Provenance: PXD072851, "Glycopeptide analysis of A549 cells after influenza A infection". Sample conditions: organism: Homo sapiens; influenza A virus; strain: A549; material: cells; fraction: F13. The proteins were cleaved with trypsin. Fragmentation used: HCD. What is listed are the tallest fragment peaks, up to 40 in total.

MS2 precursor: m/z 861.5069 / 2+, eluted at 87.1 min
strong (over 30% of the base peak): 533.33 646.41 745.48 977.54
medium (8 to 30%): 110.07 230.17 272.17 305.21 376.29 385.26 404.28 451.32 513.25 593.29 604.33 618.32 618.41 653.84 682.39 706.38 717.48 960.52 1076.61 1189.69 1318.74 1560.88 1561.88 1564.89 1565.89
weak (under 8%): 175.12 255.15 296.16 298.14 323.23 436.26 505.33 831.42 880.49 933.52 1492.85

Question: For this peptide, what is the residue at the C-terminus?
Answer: R = arginine.

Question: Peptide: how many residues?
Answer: 13 residues long.

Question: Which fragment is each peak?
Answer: 175.12 = y1 +R, 272.17 = y2 +P, 385.26 = y3 +I, 682.39 = y6 +PAE, 880.49 = y8 +PT, 977.54 = y9 +P, 1076.61 = y10 +V, 1189.69 = y11 +L, 1318.74 = y12 +E, 404.28 = b1 +(+304.21)-V, 533.33 = b2 +E, 646.41 = b3 +L, 745.48 = b4 +V, 255.15 = y2-NH3, 960.52 = y9-NH3, 376.29 = a1, 505.33 = a2, 618.41 = a3, 717.48 = a4, 296.16 = PPT internal, 298.14 = PAE internal, 593.29 = PPTPAE internal, 305.21 = whole tag

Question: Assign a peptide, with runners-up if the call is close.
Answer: (+304.21)-VELVPPTPAEIPR
Estimated probability: 90%
Competing matches: none found

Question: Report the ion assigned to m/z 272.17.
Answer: The annotation at m/z 272.17 is y2, which stands for the last 2 residues (PR), charge 1+.